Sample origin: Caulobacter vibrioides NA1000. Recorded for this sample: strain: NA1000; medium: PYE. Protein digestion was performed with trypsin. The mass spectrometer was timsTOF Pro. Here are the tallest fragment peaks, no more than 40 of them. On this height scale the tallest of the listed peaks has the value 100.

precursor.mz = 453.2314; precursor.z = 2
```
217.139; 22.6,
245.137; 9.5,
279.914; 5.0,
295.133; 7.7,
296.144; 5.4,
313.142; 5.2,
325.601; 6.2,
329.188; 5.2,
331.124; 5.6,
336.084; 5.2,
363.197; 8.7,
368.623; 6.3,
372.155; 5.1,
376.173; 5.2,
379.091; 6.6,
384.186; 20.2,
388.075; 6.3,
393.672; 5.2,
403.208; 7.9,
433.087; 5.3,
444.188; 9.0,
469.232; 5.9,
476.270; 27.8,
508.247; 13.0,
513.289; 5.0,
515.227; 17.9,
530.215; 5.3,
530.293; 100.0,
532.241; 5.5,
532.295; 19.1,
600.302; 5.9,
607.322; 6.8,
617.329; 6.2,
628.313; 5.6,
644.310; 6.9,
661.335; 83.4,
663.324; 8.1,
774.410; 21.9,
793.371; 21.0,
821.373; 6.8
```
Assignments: y(5) at 530.29; y(6) at 661.34; y(7) at 774.41; b(3) at 376.17; y(6)-NH3 at 644.31; a(2) at 217.14; internal PSQA at 384.19
Proposed peptides: {"MLMPSQAK": "90%"}
PTMs: none
Share of listed intensity explained: 49%
Bond coverage: 3 of 7
From protein: Ribonuclease E (rne, A0A0H3CAR6)
Position in protein: 304-311
Species: Caulobacter vibrioides
Measured neutral mass: 904.448 Da
Order not fixed by the main ion series: P4-K8